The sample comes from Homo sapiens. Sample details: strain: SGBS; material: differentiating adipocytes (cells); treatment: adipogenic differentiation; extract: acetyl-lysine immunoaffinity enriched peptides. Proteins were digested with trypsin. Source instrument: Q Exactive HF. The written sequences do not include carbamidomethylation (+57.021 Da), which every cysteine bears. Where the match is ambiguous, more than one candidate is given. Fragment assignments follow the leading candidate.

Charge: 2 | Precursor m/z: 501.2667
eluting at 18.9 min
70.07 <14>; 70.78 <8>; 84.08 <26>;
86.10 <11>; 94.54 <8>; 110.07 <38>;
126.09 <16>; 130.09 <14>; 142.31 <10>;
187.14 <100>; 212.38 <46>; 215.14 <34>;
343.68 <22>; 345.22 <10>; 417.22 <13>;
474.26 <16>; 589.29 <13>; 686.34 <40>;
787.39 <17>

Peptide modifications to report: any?
Yes, it has acetylation on K7.

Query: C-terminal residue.
Arginine, symbol R.

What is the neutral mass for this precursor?
Mass (neutral) 1000.519 Da, computed as (m/z − 1.00728) × 2.

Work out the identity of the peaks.
70.07 (P immonium), 86.10 (L/I immonium), 126.09 (K(ac)-NH3 immonium), 187.14 (a2), 215.14 (b2), 343.68 (y5^2), 345.22 (y2), 474.26 (y3), 589.29 (y4), 686.34 (y5), 787.39 (y6)

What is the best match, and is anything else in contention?
1. TITPDEK[+42.0106]R (near certain)

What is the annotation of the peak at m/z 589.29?
The ion y4 accounts for m/z 589.29: the last 4 residues (DEKR), charge 1+.

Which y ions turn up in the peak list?
y2, y3, y4, y5 and y6.